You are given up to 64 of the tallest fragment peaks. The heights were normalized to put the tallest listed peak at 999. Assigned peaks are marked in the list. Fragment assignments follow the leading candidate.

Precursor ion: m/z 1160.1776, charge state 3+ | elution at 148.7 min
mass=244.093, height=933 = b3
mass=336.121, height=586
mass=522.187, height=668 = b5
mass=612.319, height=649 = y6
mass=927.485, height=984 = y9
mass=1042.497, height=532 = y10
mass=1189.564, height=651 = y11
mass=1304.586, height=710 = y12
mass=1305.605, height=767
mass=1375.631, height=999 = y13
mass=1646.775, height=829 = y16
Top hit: DAGYDVSDYC(cam)DVDPLFGTLADFDAMLAASHAR 90%
Formula: C151H220N38O53S2 | Calculated mass: 3477.5129 Da | Intensity explained: 84% | Bond coverage: 9 of 31 | Order taken from the database: D1-G3, Y4-D5, V6-F16, G17-L19, A24-L26, A27-R32

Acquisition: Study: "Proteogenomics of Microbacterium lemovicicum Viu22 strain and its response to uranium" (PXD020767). The sample analysed here came from Microbacterium sp. LEw-1055. Sample details: strain: Viu22. Digestion enzyme: trypsin. Analysis was carried out on Q Exactive HF.